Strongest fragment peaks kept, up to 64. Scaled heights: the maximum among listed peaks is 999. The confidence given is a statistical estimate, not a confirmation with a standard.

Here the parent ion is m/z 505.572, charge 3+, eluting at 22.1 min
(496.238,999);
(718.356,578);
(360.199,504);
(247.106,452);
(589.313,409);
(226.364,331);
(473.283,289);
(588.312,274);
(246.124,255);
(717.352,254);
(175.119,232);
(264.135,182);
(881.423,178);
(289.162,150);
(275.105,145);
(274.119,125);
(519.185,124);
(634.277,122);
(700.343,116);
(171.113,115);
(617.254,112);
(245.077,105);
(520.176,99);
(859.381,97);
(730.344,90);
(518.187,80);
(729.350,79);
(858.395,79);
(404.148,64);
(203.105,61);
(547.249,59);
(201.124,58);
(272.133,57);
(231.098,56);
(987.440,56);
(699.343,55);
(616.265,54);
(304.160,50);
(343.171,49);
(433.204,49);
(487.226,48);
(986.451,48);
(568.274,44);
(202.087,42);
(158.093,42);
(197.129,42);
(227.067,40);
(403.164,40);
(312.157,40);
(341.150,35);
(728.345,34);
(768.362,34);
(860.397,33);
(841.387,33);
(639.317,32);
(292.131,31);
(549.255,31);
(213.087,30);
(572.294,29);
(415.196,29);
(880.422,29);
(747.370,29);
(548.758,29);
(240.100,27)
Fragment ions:
y1 175.119
y2 304.160
y3 433.204
y4 547.249
y5 634.277
y6 747.370
b2 171.113
b6 568.274
b7 639.317
b8 768.362
b9 881.423
y1-NH3 158.093
y3-H2O 415.196
y5-H2O 616.265
y5-NH3 617.254
y6-H2O 729.350
y6-NH3 730.344
y7-H2O 858.395
y7-NH3 859.381
y9-H2O 986.451
y9-NH3 987.440
int. VT[-18.0106]E 312.157
Match: AVT[-18.0106]EQGAELSNEER (doubtful, 35%) or AVTE[-18.0106]QGAELSNEER (doubtful, 30%) or AVTEQGAE[-18.0106]LSNEER (doubtful, 20%)
These differ only in where the modification sits.
Protein: 14-3-3 protein theta (YWHAQ, P27348)
Protein positions: 28-41
Taxon: Homo sapiens
Precursor neutral mass: 1513.694 Da

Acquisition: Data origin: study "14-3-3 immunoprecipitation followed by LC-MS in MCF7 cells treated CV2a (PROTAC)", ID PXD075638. Species sampled: Homo sapiens. Recorded for this sample: strain: MCF7; material: cells; extract: pan-14-3-3 immunoprecipitation. Proteolysis: trypsin. Acquisition details: instrument Orbitrap Exploris 480, fragmentation HCD.